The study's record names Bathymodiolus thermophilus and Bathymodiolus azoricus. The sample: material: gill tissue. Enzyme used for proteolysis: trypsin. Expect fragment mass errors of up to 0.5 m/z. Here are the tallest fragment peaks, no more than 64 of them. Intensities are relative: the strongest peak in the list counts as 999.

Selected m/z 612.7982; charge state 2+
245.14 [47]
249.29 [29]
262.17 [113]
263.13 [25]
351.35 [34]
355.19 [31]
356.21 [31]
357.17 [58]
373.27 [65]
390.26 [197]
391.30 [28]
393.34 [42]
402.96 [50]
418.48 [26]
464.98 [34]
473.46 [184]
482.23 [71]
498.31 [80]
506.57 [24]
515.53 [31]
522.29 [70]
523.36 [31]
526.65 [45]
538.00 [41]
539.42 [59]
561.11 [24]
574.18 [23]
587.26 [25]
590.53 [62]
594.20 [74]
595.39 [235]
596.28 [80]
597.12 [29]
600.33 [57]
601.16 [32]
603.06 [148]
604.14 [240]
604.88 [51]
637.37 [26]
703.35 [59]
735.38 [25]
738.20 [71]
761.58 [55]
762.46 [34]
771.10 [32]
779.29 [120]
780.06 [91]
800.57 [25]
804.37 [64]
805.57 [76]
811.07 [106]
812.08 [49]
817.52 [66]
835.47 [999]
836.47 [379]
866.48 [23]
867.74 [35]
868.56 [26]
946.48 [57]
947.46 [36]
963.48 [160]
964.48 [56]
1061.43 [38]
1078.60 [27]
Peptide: FNQPTDEFVK - 99%
Mods: none
Chemical formula: C56H81N13O18
Calculated mass: 1223.5823 Da
Precursor mass error: -0.3 ppm
Matched intensity: 57%
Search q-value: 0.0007
Measured neutral mass: 1223.582 Da
Order taken from the database: F1-N2, P4-T5, F8-V9
Peak labels: 393.34 -> y3 +FVK, 522.29 -> y4 +E, 637.37 -> y5 +D, 835.47 -> y7 +PT, 963.48 -> y8 +Q, 262.17 -> b2 +FN, 390.26 -> b3 +Q, 703.35 -> b6 +PTD, 1078.60 -> b9 +EFV, 817.52 -> y7-18, 946.48 -> y8-17, 473.46 -> y8-18^2, 245.14 -> b2-17, 373.27 -> b3-17, 1061.43 -> b9-17, 804.37 -> a7, 604.14 -> p-18^2, 391.30 -> b3 M+1, 523.36 -> y4 M+1, 836.47 -> y7 M+1, 947.46 -> y8-17 M+1, 964.48 -> y8 M+1